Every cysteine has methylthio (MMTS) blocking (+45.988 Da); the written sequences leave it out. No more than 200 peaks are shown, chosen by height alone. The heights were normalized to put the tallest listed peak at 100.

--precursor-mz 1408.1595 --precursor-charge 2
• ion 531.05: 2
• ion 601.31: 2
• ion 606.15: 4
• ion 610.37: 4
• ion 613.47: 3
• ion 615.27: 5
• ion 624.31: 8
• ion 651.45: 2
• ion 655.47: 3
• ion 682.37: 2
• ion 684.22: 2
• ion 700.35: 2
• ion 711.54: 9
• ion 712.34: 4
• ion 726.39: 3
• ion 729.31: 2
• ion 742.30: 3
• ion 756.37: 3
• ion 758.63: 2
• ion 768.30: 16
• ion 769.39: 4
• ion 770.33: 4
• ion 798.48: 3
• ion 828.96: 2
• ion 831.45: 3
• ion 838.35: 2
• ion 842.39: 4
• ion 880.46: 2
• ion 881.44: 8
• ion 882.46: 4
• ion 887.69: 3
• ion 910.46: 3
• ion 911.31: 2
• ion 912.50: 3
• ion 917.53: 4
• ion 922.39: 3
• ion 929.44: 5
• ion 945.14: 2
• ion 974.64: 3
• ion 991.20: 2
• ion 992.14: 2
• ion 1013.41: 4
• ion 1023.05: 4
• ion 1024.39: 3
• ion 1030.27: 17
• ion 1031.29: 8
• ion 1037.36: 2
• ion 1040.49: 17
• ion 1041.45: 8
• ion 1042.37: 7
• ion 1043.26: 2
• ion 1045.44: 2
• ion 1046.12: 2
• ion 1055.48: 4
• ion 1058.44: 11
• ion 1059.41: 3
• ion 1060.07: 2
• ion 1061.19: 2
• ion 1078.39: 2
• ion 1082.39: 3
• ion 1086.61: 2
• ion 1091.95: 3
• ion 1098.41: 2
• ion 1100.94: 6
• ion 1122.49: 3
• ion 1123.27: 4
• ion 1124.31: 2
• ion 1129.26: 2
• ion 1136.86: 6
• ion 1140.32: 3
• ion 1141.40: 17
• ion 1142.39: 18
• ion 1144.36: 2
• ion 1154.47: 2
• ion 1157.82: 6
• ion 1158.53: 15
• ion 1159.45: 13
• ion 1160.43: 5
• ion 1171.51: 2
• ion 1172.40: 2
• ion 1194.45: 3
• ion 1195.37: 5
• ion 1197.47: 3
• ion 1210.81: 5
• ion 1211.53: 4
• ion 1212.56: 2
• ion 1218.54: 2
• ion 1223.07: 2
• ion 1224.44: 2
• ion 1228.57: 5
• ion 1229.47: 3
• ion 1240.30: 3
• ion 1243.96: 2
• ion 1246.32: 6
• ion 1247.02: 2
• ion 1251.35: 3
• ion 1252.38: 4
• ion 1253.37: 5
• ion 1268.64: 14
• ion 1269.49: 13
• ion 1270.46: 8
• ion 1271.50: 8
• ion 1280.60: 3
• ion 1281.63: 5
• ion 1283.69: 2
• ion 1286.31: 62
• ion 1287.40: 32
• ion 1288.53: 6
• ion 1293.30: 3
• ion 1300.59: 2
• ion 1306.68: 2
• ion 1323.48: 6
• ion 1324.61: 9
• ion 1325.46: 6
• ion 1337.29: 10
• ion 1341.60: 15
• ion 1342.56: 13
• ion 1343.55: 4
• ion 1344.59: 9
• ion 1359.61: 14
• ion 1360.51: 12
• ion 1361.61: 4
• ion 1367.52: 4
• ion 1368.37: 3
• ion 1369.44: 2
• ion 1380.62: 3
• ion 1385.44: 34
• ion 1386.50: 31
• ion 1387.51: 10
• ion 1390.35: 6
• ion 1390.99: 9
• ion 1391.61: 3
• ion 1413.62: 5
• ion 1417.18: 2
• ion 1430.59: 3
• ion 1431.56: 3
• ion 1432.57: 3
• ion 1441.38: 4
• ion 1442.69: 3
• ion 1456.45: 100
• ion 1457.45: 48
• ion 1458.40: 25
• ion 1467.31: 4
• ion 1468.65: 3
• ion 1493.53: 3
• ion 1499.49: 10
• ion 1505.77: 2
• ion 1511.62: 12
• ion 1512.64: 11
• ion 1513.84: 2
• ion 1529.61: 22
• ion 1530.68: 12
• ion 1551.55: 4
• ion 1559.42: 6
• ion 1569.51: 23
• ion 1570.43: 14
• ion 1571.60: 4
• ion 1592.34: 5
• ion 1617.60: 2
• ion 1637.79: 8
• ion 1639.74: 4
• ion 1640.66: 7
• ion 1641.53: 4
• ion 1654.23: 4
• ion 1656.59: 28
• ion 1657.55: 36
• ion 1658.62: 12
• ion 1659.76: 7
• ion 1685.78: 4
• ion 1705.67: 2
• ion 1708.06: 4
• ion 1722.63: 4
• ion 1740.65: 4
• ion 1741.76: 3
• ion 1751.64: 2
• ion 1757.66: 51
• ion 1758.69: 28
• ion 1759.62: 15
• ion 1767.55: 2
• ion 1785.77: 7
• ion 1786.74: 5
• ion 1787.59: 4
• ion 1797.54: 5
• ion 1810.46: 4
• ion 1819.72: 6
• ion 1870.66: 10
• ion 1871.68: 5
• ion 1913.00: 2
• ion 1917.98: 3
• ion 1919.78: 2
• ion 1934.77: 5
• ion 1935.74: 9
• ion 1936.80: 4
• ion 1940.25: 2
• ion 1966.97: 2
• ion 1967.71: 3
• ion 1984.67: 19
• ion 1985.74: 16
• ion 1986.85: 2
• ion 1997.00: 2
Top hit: GLEMIASENITSLAVQQCLGSCLTNK
Conf.: 0.99
Modifications: only the fixed ones | Elemental formula: C115H199N31O40S5 | Monoisotopic mass: 2814.3094 Da | Cleavages seen: 13 of 25 | Source protein: Serine hydroxymethyltransferase (BEMITA_LOCUS12889, A0A7S5HGG8) | Protein positions: 42-67 | Neutral mass: 2814.304 Da
Explained peaks:
615.27,b6
684.22,b7-H2O
768.30,y7
769.39,y7 isotope
881.44,y8
882.46,y8 isotope
1030.27,y9
1031.29,y9 isotope
1040.49,b10-H2O
1058.44,b10
1059.41,b10 isotope
1141.40,b11-H2O
1142.39,b11-NH3
1158.53,y10
1218.54,a12
1286.31,y11
1287.40,y11 isotope
1341.60,b13-H2O
1359.61,b13
1360.51,b13 isotope
1385.44,y12
1386.50,y12 isotope
1413.62,b14-NH3
1430.59,b14
1431.56,b14 isotope
1456.45,y13
1457.45,y13 isotope
1511.62,b15-H2O
1529.61,b15
1530.68,b15 isotope
1551.55,y14-H2O
1569.51,y14
1570.43,y14 isotope
1640.66,b16-NH3
1641.53,b16-NH3 isotope
1656.59,y15
1657.55,b16
1658.62,b16 isotope
1757.66,y16
1758.69,y16 isotope
1785.77,b17
1786.74,b17 isotope
1870.66,y17
1871.68,y17 isotope
1934.77,b18
1984.67,y18
1985.74,y18 isotope

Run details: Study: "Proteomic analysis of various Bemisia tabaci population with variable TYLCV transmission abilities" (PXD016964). Sample origin: Bemisia tabaci. The digest was prepared with trypsin. Tandem mass spectra were obtained on LTQ Orbitrap Velos. Fragment tolerance: 0.5 m/z.